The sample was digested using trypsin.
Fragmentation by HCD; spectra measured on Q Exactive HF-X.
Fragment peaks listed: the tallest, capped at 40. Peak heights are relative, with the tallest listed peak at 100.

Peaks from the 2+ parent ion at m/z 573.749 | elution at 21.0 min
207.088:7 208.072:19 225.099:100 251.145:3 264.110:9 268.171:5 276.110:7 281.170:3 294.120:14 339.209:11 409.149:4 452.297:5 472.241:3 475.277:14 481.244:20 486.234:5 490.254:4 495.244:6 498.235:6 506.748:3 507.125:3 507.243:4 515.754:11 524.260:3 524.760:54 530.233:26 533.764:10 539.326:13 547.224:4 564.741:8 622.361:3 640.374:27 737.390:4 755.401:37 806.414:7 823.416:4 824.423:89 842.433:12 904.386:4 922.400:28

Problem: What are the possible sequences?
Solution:
- SHS(+79.97)DTSIASR(+6.02), probability 99%

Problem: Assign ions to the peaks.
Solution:
207.088: b2-H2O
225.099: b2
251.145: y2-NH3
268.171: y2
294.120: b3-H3PO4
339.209: y3
409.149: b4-H3PO4
452.297: y4
481.244: y9-H3PO4++
507.125: b4
524.760: p-H3PO4++
530.233: y9++
539.326: y5
564.741: p-H2O++
622.361: y6-H2O
640.374: y6
737.390: y7-H2O
755.401: y7
824.423: y8-H3PO4
904.386: y8-H2O
922.400: y8

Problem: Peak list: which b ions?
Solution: b2 and b4.

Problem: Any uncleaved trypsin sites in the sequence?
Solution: There are none.

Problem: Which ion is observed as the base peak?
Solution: The ion observed at m/z 225.099 is b2. It represents the first 2 residues (SH), charge 1+.